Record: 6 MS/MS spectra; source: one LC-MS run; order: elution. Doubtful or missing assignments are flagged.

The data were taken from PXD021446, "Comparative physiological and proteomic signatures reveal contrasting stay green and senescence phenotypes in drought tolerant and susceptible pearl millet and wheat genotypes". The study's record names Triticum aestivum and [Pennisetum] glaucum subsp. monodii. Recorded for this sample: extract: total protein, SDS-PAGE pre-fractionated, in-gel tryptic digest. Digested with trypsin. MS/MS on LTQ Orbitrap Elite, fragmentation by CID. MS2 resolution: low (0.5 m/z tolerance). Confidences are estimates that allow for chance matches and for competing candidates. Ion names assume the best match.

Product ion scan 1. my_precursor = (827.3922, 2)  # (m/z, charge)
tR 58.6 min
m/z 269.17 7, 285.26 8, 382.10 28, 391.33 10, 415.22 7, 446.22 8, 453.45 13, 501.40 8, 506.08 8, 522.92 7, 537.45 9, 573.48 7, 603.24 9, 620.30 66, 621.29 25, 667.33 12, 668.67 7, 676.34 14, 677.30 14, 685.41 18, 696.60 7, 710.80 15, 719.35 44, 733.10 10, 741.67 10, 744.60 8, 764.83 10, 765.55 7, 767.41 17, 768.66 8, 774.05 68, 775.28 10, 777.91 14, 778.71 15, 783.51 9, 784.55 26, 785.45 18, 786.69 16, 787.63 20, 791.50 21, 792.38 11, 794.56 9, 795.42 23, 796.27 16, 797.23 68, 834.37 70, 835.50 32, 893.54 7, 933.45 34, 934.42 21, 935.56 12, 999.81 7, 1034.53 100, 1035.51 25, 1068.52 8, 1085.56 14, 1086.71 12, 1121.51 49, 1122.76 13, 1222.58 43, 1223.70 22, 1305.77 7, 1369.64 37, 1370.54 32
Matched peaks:
* 391.33 = y3
* 719.35 = y6
* 834.37 = y7
* 933.45 = y8
* 1034.53 = y9
* 1121.51 = y10
* 1222.58 = y11
* 1369.64 = y12
* 685.41 = y12++
* 285.26 = b2
* 676.34 = y12-H2O++
* 415.22 = b3-NH3
* 603.24 = y5-NH3 or b5-NH3
* 620.30 = y5 or b5
* 835.50 = y7 iso1
* 934.42 = y8 iso1
* 1035.51 = y9 iso1
* 1223.70 = y11 iso1
* 1370.54 = y12 iso1
Likeliest peptide: [+43.0058]-KIM[+15.9949]TSTVDVNDESR (likely, 70%); or K[+43.0058]IM[+15.9949]TSTVDVNDESR (unlikely, 20%)
Localization is not certain.

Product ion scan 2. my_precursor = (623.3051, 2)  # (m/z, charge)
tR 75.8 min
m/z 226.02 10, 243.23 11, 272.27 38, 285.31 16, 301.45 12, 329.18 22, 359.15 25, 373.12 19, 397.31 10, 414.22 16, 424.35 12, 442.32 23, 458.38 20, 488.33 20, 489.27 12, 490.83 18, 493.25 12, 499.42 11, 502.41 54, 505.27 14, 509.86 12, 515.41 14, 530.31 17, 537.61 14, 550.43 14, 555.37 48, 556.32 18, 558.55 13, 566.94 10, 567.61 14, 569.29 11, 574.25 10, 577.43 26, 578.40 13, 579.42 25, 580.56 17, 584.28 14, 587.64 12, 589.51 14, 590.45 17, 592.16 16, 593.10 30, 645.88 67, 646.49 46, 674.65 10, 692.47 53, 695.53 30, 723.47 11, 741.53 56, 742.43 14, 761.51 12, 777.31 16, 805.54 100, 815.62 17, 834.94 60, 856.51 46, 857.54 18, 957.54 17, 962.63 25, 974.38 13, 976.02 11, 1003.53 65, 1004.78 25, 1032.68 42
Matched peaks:
* 272.27 = y2
* 458.38 = y3
* 555.37 = y4
* 741.53 = y6
* 856.51 = y7
* 1003.53 = y8
* 502.41 = y8++
* 243.23 = b2
* 505.27 = b4
* 723.47 = y6-H2O
* 488.33 = b4-NH3
* 957.54 = b8-NH3
* 556.32 = y4 iso1
* 742.43 = y6 iso1
* 857.54 = y7 iso1
Likeliest peptide: K[+43.0058]AFDEGPWPR (likely, 65%); or [+43.0058]-KAFDEGPWPR (unlikely, 25%)
Localization is not certain.

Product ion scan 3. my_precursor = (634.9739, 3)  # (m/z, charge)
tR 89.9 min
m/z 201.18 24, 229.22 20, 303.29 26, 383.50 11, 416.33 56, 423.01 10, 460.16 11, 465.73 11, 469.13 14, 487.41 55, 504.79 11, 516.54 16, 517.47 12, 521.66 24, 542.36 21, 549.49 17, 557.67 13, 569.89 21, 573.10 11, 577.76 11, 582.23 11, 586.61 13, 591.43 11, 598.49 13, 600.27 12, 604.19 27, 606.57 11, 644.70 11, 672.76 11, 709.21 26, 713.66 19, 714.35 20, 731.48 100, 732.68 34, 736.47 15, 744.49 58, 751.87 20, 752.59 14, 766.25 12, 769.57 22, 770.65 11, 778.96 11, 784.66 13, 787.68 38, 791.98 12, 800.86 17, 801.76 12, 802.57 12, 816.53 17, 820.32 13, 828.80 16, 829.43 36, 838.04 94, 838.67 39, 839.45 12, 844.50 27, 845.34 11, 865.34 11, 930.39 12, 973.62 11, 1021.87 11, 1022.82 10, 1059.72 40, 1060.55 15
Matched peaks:
* 303.29 = y2
* 416.33 = y3
* 487.41 = y4
* 731.48 = y6
* 844.50 = y7
* 423.01 = y7++
* 973.62 = y8
* 751.87 = y12++
* 787.68 = y13++
* 838.04 = y14++
* 229.22 = b2
* 802.57 = b7
* 465.73 = b8++
* 644.70 = b11++
* 709.21 = b12++
* 744.49 = b13++
* 865.34 = b15++
* 791.98 = b14-H2O++
* 201.18 = a2
* 845.34 = y7 iso1
Likeliest peptide: DITADDK[+43.0058]QELDEALQR (likely, 70%); or something unlisted (unlikely, 30%)

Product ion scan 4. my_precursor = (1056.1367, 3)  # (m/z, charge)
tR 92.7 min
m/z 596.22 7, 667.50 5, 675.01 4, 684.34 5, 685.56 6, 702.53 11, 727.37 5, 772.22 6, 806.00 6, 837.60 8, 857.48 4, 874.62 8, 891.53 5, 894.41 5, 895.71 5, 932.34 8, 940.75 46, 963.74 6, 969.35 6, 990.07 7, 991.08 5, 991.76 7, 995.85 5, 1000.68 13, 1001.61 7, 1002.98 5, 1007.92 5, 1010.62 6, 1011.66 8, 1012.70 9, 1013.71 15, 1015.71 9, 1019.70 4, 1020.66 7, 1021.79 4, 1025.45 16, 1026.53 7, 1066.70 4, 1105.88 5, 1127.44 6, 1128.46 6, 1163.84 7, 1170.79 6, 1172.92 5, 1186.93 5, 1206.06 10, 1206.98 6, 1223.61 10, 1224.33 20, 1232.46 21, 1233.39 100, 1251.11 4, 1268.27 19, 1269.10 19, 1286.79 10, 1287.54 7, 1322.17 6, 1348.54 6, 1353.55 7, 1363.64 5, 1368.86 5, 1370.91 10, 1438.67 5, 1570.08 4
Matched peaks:
* 837.60 = y7
* 1000.68 = y8
* 1163.84 = y9
* 940.75 = y16++
* 1019.70 = y18++
* 1232.46 = y22++
* 1268.27 = y23++
* 702.53 = b8
* 1286.79 = b14
* 1001.61 = y8 iso1
Likeliest peptide: SGGDNSLAPLDTGTPN[+0.9840]GFDNAYYTNLM[+15.9949]SQK via the M+1 peak (likely, 80%); or something unlisted (unlikely, 20%)

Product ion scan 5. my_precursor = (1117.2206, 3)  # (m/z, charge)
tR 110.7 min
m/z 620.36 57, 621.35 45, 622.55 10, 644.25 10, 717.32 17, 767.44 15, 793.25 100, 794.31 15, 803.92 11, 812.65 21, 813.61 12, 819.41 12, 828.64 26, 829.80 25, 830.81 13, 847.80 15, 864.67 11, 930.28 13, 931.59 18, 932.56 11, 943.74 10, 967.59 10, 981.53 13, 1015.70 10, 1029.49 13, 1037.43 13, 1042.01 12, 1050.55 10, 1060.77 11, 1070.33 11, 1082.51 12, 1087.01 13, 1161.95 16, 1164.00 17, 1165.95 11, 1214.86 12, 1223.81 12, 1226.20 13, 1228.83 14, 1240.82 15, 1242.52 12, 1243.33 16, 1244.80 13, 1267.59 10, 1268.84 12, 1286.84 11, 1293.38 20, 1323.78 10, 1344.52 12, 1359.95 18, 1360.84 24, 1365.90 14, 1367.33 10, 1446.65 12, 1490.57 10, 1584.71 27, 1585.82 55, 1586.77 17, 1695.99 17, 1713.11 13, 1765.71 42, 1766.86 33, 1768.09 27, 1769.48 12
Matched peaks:
* 767.44 = y6
* 1029.49 = y8
* 1244.80 = y10
* 1584.71 = y14
* 793.25 = y14++
* 828.64 = y15++
* 1242.52 = y22++
* 981.53 = b9
* 812.65 = b14++
* 1765.71 = b16
* 620.36 = y5 or b6
* 1365.90 = y24++ or b25++
* 1766.86 = b16 iso1
Likeliest peptide: YATGINVFDPK[+43.0058]FNIAAPGADQSVYFPFTQK (unlikely, 35%); or something unlisted (likely, 65%)

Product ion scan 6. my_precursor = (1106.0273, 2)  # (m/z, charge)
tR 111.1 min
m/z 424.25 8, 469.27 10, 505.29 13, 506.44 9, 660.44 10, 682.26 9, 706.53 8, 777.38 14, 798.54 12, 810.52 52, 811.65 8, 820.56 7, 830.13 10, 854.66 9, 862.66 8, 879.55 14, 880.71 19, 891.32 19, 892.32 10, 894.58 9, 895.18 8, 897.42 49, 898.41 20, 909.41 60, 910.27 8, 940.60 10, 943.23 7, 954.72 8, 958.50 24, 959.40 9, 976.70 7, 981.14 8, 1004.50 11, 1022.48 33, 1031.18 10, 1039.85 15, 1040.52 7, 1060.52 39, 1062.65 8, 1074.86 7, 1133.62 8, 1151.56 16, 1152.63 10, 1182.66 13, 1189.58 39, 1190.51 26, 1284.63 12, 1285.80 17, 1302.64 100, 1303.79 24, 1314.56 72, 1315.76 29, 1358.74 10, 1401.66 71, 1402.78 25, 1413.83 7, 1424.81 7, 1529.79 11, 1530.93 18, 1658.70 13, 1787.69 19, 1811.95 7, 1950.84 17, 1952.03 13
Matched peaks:
* 424.25 = y4
* 682.26 = y6
* 810.52 = y7
* 909.41 = y8
* 1022.48 = y9
* 1151.56 = y10
* 1314.56 = y11
* 1413.83 = y12
* 798.54 = b7
* 897.42 = b8
* 1060.52 = b9
* 1189.58 = b10
* 1302.64 = b11
* 1401.66 = b12
* 1529.79 = b13
* 1658.70 = b14
* 830.13 = b14++
* 894.58 = b15++
* 1950.84 = b16
* 891.32 = y8-H2O
* 1133.62 = y10-H2O
* 879.55 = b8-H2O
* 1284.63 = b11-H2O
* 1004.50 = y9-H2O or b17++
* 811.65 = y7 iso1
* 898.41 = b8 iso1
* 910.27 = y8 iso1
* 1152.63 = y10 iso1
* 1190.51 = b10 iso1
* 1303.79 = b11 iso1
* 1402.78 = b12 iso1
* 1952.03 = b16 iso1
Likeliest peptide: ALTDPEK[+43.0058]VYEIVQEEYGAN (probable, 85%); or something unlisted (unlikely, 15%)
Elemental formula: C97H147N23O36; Explained intensity: 69%